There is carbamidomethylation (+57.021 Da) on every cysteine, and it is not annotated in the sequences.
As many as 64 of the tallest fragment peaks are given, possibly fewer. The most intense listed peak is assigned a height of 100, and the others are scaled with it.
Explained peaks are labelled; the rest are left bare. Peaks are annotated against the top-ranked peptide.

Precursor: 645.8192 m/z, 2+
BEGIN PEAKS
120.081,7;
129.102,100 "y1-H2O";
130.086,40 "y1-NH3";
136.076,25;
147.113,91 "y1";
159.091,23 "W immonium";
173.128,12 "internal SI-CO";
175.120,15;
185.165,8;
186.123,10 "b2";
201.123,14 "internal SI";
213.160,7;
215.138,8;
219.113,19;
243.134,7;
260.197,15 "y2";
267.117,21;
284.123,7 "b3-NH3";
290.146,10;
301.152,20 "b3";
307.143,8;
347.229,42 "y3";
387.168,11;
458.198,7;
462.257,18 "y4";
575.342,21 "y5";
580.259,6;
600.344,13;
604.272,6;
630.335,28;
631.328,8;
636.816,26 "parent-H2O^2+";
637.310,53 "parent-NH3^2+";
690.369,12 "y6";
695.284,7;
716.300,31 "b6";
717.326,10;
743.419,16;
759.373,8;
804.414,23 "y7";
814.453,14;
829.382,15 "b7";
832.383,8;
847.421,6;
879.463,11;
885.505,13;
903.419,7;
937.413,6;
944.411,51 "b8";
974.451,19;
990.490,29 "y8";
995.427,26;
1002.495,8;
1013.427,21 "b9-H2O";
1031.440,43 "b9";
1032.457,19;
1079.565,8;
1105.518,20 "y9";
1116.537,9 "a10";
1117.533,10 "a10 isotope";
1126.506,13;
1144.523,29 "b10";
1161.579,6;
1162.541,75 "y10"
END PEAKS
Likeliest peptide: KGDWNDIDSIK - 0.99
Theoretical neutral mass: 1289.6252 Da | Mass error: -1.0 ppm | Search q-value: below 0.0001 | Observed mass: 1289.624 Da

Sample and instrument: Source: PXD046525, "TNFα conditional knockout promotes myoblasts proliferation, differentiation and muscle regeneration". The sample was taken from Mus musculus. Sample details: material: primary myoblasts; genotype: floxed control (Tnf flox); time: 2 days differentiation; extract: cytoplasmic protein fraction. The proteins were cleaved with trypsin. Mass spectrometer Orbitrap Exploris 480, fragmentation HCD.